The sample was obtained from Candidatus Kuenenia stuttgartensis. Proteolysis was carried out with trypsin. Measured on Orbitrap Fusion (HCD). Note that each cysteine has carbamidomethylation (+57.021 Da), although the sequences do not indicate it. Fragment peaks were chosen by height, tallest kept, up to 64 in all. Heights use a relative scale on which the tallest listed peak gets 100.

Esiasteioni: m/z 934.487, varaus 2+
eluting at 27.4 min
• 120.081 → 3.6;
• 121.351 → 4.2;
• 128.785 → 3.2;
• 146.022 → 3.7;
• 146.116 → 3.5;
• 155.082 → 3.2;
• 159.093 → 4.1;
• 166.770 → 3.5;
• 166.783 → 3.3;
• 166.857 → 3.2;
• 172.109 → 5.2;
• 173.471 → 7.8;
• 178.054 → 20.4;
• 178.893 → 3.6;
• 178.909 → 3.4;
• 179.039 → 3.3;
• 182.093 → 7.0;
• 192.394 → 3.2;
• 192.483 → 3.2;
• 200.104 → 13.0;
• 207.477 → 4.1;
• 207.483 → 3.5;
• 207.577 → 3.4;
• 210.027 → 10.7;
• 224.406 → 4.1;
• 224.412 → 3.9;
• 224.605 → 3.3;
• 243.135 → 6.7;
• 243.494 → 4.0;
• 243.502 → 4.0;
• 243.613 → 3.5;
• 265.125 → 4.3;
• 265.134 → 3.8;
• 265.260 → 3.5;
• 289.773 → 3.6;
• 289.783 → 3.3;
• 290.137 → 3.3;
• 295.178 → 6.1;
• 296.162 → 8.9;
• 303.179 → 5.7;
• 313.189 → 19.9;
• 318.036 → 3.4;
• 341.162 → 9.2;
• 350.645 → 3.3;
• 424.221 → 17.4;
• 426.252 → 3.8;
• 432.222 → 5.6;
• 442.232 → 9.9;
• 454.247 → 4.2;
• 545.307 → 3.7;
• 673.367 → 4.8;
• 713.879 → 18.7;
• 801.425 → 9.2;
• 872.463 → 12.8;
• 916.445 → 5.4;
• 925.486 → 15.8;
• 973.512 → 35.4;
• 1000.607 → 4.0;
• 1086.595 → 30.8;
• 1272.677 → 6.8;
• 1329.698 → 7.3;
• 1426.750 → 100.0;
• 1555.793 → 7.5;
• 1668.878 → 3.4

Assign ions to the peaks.
* 303.179 = y3 +AGR
* 432.222 = y4 +E
* 545.307 = y5 +I
* 673.367 = y6 +Q
* 801.425 = y7 +Q
* 872.463 = y8 +A
* 973.512 = y9 +T
* 1086.595 = y10 +I
* 1272.677 = y11 +W
* 1329.698 = y12 +G
* 1426.750 = y13 +P
* 713.879 = y13++
* 1555.793 = y14 +E
* 1668.878 = y15 +L
* 200.104 = b2 +QA
* 313.189 = b3 +L
* 442.232 = b4 +E
* 182.093 = b2-H2O
* 295.178 = b3-H2O
* 296.162 = b3-NH3
* 424.221 = b4-H2O
* 172.109 = a2
* 925.486 = p-H2O++
* 155.082 = int(PG)
* 243.135 = int(LE)
* 341.162 = int(PGW)
* 454.247 = int(PGWI)
* 159.093 = Imm-W

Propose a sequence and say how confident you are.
{"QALEPGWITAQQIEAGR": "99%"}

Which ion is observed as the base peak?
The identity of the m/z 1426.750 peak is y13: the last 13 residues (PGWITAQQIEAGR), charge 1+.